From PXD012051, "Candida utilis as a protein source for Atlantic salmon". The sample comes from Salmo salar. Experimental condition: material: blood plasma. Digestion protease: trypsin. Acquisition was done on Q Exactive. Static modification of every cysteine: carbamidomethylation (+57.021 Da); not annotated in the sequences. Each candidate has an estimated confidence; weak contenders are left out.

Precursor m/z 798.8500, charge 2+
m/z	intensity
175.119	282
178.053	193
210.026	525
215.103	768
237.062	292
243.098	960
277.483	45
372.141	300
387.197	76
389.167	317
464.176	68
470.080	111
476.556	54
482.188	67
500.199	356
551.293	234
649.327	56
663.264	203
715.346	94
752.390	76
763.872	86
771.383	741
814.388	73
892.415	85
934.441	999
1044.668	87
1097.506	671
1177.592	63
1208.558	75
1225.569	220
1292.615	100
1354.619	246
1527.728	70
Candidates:
* (+26)-SEEQYYGYTGAFR (confidence 0.80)
* something else (confidence 0.20)
Observed mass: 1595.685 Da
Ions assigned: {"y1": 175.119, "y5": 551.293, "y7": 771.383, "y8": 934.441, "y9": 1097.506, "y10": 1225.569, "y11": 1354.619, "b2": 243.098, "b3": 372.141, "b4": 500.199, "b5": 663.264, "b4-H2O": 482.188, "a2": 215.103}